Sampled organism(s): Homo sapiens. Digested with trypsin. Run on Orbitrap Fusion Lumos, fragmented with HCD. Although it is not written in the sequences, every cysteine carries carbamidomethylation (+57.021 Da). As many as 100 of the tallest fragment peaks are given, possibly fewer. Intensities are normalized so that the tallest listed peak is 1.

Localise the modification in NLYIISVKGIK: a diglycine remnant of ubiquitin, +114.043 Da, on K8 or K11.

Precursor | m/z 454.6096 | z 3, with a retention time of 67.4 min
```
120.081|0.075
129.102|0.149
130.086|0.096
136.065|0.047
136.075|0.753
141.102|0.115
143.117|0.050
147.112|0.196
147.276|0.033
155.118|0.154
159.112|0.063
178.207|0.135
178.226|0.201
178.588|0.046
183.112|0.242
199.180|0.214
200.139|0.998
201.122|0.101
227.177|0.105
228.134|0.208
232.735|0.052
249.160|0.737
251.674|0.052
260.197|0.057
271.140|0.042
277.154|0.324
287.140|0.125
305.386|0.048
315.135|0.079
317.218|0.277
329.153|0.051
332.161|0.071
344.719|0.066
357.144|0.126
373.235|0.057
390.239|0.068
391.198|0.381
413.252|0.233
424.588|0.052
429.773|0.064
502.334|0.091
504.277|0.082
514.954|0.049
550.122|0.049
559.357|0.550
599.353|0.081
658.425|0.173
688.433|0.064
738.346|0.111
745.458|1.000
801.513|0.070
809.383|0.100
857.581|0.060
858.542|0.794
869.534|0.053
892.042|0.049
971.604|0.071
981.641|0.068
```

ion(s): y1 at 147.112, y3++ at 159.112 and y3 at 317.218 | fits: K8 | does not fit: K11. The site is K8, that is, NLYIISVK(gg)GIK.

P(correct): 99%
Ion assignments:
| m/z | ion |
|---|---|
| 745.458 | y6 |
| 200.139 | a2 |
| 858.542 | y7 |
| 136.075 | Imm-Y |
| 249.160 | internal LY-CO |
| 559.357 | y4 |
| 391.198 | b3 |
| 277.154 | internal LY |
| 317.218 | y3 |
| 183.112 | internal IS-H2O |
| 413.252 | internal K(gg)GI |
| 199.180 | internal II-CO |
| 228.134 | b2 |
| 147.112 | y1 |
| 658.425 | y5 |
| 129.102 | y1-H2O |
| 227.177 | internal II |
| 201.122 | internal IS |
| 130.086 | y1-NH3 |
| 504.277 | b4 |
| 599.353 | b5-H2O |
| 390.239 | internal LYI |
| 429.773 | y7++ |
| 159.112 | y3++ |
| 373.235 | y6++ |
| 260.197 | y2 |